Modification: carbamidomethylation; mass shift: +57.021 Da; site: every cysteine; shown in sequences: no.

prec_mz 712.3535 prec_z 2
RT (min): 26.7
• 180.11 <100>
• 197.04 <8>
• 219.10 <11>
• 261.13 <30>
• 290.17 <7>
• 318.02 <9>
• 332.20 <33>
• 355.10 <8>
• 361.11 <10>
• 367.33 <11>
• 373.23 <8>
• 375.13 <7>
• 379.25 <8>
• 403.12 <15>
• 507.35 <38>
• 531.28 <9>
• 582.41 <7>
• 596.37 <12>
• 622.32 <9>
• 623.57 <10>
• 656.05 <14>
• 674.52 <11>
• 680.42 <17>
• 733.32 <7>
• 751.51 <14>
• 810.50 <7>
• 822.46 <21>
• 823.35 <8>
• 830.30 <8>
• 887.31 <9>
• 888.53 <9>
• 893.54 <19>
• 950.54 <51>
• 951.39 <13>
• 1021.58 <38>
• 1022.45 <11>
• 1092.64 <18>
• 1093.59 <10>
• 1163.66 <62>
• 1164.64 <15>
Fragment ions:
y4 507.35
y5 622.32
y6 751.51
y7 822.46
y8 893.54
y9 950.54
y10 1021.58
y11 1092.64
y12 1163.66
y12^2+ 582.41
y13^2+ 656.05
b2 261.13
b3 332.20
b4 403.12
b6 531.28
y6-H2O 733.32
a4 375.13
y7 13C 823.35
y9 13C 951.39
y10 13C 1022.45
y11 13C 1093.59
y12 13C 1164.64
First choice: IM[Oxidation]AAAGAAEDGFRK
Posterior probability: 0.99
Lower-ranked matches: n/a
Calculated monoisotopic mass: 1422.6925 Da | Error: -0.1 ppm | Backbone bonds with an ion: 10 of 13 | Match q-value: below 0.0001 | Source protein: acyl-CoA oxidase (MSMEG_4474, A0R0Q9) | Location: 53-66 | Protein's organism: Mycolicibacterium smegmatis

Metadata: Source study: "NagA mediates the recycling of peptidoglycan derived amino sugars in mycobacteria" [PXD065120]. Organism: Mycolicibacterium smegmatis. The sample: material: whole cells; medium: Middlebrook 7H9; time: mid-exponential phase (OD600 0.8); genotype: wild type. The proteins underwent trypsin digestion. The experiment used Orbitrap Fusion as its mass spectrometer. Low-resolution MS/MS; allow 0.5 m/z on fragment masses.